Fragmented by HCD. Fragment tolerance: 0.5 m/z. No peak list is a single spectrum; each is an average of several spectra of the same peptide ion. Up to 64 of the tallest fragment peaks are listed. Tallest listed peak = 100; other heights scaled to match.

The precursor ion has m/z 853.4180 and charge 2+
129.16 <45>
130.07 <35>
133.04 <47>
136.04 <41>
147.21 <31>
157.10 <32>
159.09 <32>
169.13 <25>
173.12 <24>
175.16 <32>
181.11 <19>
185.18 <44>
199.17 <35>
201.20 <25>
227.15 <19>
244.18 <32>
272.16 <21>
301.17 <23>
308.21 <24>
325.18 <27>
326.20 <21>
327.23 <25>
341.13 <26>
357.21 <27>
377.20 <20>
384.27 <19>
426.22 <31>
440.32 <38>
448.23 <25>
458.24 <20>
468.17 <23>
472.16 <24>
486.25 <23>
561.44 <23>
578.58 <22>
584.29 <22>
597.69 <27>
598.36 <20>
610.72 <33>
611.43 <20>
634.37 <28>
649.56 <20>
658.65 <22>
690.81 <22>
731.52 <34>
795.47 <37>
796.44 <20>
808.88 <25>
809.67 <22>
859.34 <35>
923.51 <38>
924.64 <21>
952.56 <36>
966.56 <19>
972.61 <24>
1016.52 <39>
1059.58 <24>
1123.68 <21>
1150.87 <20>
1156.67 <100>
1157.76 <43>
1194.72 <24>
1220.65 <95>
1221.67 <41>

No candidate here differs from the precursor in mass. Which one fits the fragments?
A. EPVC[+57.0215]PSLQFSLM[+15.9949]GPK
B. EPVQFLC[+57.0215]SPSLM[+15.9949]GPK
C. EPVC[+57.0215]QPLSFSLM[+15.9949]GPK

A, peptide EPVC[+57.0215]PSLQFSLM[+15.9949]GPK. Matched b and y ion counts: 14 for A, 8 for B and 12 for C.

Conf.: firm, 99%
Ions assigned: y1-H2O 129.16, y1 147.21, a2 199.17, b2 227.15, y2 244.18, y3 301.17, b3-H2O 308.21, b3 326.20, y4 448.23, a4 458.24, b4-H2O 468.17, b4 486.25, y5 561.44, y11 2+ 610.72, y12 2+ 690.81, y7 795.47, y7 isotope 796.44, y8 923.51, y8 isotope 924.64, y10 1123.68, y11 1220.65, y11 isotope 1221.67